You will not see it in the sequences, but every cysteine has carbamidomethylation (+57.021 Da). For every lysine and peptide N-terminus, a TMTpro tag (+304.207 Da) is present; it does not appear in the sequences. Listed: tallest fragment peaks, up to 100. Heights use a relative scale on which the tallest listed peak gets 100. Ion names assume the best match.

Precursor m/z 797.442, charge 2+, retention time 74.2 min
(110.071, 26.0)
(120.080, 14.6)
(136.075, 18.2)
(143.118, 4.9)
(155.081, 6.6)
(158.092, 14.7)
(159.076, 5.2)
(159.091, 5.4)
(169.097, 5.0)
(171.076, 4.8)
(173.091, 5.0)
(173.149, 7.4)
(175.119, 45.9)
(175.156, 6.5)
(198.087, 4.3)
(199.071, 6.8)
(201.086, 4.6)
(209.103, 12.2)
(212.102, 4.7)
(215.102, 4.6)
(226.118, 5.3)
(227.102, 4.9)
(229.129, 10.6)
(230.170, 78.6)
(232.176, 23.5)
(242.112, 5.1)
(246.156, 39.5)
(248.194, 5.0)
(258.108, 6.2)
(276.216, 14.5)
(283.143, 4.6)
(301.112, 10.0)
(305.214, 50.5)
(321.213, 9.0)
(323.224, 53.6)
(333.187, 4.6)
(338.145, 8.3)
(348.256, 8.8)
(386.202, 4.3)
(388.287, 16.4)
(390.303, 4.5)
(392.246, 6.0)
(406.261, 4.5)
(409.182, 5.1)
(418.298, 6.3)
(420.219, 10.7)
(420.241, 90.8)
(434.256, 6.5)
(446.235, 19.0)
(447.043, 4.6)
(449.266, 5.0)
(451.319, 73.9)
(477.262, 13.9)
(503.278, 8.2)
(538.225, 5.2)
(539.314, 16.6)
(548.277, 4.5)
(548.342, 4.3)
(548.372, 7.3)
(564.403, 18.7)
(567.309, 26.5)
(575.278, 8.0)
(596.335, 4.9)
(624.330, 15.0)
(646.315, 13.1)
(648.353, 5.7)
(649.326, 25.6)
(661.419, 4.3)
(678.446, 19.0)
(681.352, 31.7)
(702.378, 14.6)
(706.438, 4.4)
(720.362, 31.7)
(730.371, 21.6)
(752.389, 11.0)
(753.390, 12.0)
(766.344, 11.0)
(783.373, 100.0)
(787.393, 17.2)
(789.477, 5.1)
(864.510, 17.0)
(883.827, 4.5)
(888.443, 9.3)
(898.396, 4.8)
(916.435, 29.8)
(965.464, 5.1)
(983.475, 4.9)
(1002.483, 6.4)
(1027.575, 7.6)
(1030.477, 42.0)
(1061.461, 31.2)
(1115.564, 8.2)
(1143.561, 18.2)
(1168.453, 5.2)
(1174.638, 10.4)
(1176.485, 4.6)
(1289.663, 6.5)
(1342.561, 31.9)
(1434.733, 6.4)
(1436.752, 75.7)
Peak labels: {"451.319": "y1+ +K", "564.403": "y2+ +I", "678.446": "y3+ +N", "864.510": "y5+ +GE", "1027.575": "y6+ +Y", "1174.638": "y7+ +F", "420.241": "b1+ +D", "567.309": "b2+ +F", "730.371": "b3+ +Y", "787.393": "b4+ +G", "916.435": "b5+ +E", "1030.477": "b6+ +N", "1143.561": "b7+ +I", "661.419": "y3-NH3+", "789.477": "y4-H2O+", "392.246": "a1+", "539.314": "a2+", "702.378": "a3+", "888.443": "a5+", "1002.483": "a6+", "1115.564": "a7+", "301.112": "int. GEN", "120.080": "F immonium", "136.075": "Y immonium", "305.214": "whole tag"}
Likeliest peptide: DFYGENIK [very high]
Mods: only the fixed ones
Molecular formula: C61[13C]14H114N12[15N]4O21
Bond coverage: 7 of 7
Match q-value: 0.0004
Observed mass: 1592.869 Da

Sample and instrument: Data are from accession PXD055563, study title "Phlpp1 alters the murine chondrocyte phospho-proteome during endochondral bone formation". The sample originates from Mus musculus. Sample conditions: material: chondrocytes; extract: total protein (unenriched); fraction: 02. Peptides were generated by digestion with trypsin. The mass spectrometer was Orbitrap Fusion Lumos.